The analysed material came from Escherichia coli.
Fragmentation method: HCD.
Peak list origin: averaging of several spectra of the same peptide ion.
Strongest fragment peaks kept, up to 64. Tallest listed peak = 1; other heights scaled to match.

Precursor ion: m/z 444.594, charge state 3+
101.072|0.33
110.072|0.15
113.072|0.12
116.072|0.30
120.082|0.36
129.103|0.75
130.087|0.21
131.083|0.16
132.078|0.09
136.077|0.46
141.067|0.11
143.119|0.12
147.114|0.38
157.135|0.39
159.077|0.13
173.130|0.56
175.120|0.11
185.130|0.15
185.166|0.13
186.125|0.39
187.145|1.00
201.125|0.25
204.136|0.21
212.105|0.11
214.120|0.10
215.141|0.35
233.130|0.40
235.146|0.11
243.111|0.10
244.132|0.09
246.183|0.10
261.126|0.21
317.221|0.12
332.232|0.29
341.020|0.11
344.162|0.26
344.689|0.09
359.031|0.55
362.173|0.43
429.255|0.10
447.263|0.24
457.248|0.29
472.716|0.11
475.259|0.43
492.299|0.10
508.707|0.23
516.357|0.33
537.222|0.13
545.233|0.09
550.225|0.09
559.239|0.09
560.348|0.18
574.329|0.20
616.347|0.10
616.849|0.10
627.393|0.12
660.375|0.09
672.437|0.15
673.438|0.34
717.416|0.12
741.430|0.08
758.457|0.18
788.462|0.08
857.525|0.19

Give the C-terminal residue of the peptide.
Lysine [K].

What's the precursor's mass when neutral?
(m/z − 1.00728) × 3 = 1330.760 Da.

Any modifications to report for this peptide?
None.

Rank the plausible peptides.
PYTIVNQALGKK - high

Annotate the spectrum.
y1 (147.11), y3 (332.23), y5 (516.36), y7 (758.46), y8 (857.53), b2 (261.13), b3 (362.17), b4 (475.26), b5 (574.33), y1-H2O (129.10), y1-NH3 (130.09), y6-NH3 (627.39), y7-NH3 (741.43), b3-H2O (344.16), b4-H2O (457.25), a2 (233.13), a4 (447.26), Imm-Q (101.07), Imm-Y (136.08)

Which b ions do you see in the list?
b2, b3, b4 and b5.

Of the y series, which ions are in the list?
y1, y3, y5, y7 and y8.